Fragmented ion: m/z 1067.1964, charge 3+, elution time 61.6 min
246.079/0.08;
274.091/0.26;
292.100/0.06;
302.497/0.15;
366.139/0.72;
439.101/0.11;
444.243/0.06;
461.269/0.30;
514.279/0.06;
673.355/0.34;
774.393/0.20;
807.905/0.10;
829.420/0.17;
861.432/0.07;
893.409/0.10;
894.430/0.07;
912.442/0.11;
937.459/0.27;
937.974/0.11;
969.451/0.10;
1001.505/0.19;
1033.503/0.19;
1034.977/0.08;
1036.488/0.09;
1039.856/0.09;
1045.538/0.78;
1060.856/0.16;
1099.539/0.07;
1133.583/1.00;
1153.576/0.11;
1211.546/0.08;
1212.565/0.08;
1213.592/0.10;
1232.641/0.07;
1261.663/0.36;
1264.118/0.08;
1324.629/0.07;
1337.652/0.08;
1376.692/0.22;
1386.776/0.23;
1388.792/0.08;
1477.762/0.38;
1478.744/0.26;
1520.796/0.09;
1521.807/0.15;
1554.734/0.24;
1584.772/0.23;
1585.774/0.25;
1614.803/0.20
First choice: RM(+15.99)PITYDNGFLFIHTDKPVYTPDQSVK picked at isotope +1
Certainty: 60%
Lower-ranked matches: something unlisted [40%]
Observed mass: 3198.567 Da (M+1 peak)
Identified fragments: 444.243 [y(4)-NH3]; 461.269 [y(4)]; 514.279 [b(4)]; 673.355 [y(6)]; 774.393 [y(7)]; 807.905 [y(14)²⁺]; 829.420 [b(7)-CH4SO]; 861.432 [b(14)²⁺]; 893.409 [b(7)]; 937.459 [y(8)]; 937.974 [y(16)²⁺]; 969.451 [b(16)²⁺]; 1033.503 [b(17)²⁺]; 1060.856 [parent-H2O³⁺]; 1133.583 [y(10)]; 1153.576 [y(20)²⁺]; 1211.546 [b(10)]; 1261.663 [y(11)]; 1324.629 [b(11)]; 1376.692 [y(12)]; 1477.762 [y(13)]; 1584.772 [b(13)]; 1585.774 [b(13)+i]; 1614.803 [y(14)]

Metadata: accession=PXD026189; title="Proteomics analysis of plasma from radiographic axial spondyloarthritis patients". Material from Homo sapiens was analysed. Digestion enzyme: trypsin. MS used: Q Exactive HF.